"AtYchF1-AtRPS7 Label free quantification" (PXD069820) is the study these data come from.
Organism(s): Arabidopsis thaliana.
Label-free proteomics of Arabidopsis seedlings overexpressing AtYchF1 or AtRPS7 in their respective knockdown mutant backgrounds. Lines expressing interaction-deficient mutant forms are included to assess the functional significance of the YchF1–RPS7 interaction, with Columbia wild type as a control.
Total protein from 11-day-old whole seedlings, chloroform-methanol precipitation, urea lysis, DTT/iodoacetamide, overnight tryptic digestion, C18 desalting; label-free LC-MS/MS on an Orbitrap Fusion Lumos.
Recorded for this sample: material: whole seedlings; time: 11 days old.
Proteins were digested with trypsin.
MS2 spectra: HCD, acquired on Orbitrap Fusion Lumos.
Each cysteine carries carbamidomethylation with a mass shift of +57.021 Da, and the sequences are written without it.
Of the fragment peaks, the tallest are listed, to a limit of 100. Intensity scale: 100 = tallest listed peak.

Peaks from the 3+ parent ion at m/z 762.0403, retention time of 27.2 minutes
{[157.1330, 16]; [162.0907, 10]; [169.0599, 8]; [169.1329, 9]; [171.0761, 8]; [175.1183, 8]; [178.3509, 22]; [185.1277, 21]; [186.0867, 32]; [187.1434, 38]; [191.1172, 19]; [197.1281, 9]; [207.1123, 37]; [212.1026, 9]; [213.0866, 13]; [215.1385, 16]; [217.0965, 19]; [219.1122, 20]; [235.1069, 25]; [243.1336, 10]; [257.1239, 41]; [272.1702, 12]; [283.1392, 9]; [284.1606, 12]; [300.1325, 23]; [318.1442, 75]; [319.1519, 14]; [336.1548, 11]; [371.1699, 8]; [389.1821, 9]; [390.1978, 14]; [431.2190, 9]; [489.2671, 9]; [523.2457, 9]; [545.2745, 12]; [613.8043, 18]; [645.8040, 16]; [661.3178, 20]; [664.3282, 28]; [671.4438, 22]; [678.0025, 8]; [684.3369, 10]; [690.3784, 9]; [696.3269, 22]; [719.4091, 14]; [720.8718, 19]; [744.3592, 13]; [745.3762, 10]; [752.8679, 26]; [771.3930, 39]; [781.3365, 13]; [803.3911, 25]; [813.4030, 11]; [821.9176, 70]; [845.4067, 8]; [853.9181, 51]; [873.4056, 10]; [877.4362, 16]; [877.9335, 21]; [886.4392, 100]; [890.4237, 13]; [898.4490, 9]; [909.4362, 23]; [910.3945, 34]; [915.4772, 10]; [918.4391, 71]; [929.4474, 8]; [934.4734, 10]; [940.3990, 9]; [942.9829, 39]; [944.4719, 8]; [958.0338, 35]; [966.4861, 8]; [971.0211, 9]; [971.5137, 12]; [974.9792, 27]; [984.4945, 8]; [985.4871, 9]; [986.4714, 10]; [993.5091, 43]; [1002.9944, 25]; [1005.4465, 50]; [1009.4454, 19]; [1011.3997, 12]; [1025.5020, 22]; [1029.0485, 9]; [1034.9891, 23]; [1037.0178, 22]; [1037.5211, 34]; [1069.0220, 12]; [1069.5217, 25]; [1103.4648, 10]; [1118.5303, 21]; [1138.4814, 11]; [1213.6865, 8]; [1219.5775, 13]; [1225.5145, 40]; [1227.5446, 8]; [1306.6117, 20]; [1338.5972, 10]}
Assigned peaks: y1 (175.12); y2 (272.17); y11++ (645.80); y12++ (696.33); y13++ (752.87); y14++ (803.39); y15++ (853.92); y16++ (918.44); y17++ (974.98); y18++ (1025.50); y19++ (1069.02); b2 (235.11); b3 (336.15); y8-CH4SO (915.48); y11-CH4SO++ (613.80); y12-CH4SO++ (664.33); y13-CH4SO++ (720.87); y13-NH3++ (744.36); y14-CH4SO++ (771.39); y15-CH4SO++ (821.92); y15-NH3++ (845.41); y16-CH4SO++ (886.44); y16-H2O++ (909.44); y17-CH4SO++ (942.98); y18-CH4SO++ (993.51); y19-CH4SO++ (1037.02); b2-H2O (217.10); b3-H2O (318.14); b6-H2O (661.32); a2 (207.11); y19-CH4SO++ iso1 (1037.52); y19++ iso1 (1069.52)
What it could be:
1. FSTIETTLTHSSPM[Oxidation]SYGRPR [0.99]
Elemental formula: C98H154N28O33S
Calculated mass: 2283.0954 Da
Mass error: +1.6 ppm
Intensity explained: 48%
Protein match: 12S seed storage protein CRB (CRB, P15456)
Position in protein: 435-454
Stretches of unproven order: H10-R18